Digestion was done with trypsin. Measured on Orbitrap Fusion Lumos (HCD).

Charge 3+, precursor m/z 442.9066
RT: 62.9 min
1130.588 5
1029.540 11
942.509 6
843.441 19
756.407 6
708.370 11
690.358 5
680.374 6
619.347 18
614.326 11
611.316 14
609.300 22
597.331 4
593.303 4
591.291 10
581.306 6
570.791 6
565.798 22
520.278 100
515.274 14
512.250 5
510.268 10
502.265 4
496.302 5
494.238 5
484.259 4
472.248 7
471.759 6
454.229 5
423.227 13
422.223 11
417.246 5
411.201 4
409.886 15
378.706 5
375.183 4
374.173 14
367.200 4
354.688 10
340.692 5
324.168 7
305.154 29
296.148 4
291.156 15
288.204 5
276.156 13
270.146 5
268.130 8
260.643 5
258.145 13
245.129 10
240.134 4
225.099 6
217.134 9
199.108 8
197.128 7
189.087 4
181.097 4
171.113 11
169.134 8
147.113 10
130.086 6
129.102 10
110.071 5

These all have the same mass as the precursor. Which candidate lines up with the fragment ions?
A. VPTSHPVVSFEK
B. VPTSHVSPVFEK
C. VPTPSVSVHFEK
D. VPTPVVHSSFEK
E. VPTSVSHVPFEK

It is E, VPTSVSHVPFEK. The b and y ions that match come to 11 for A, 14 for B, 9 for C, 9 for D and 20 for E.

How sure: firm, 99%
Ion assignments:
110.071  imm(H)
129.102  y1-18
130.086  y1-17
147.113  y1
169.134  a2
171.113  PT-28 internal
181.097  PT-18 internal
189.087  TS internal
197.128  b2
199.108  PT internal
217.134  PF-28 internal
225.099  SH internal
245.129  PF internal
258.145  y2-18
260.643  y4^2+
276.156  y2
324.168  VSH internal
354.688  b7^2+
367.200  b4-18
374.173  PFE internal
378.706  y6^2+
409.886  y11^3+
411.201  SVSH internal
422.223  y7^2+
423.227  y3
471.759  y8^2+
502.265  y4-18
515.274  y9^2+
520.278  y4
565.798  y10^2+
609.300  PTSVSH internal
614.326  y11^2+
619.347  y5
680.374  a7
690.358  b7-18
708.370  b7
756.407  y6
843.441  y7
942.509  y8
1029.540  y9
1130.588  y10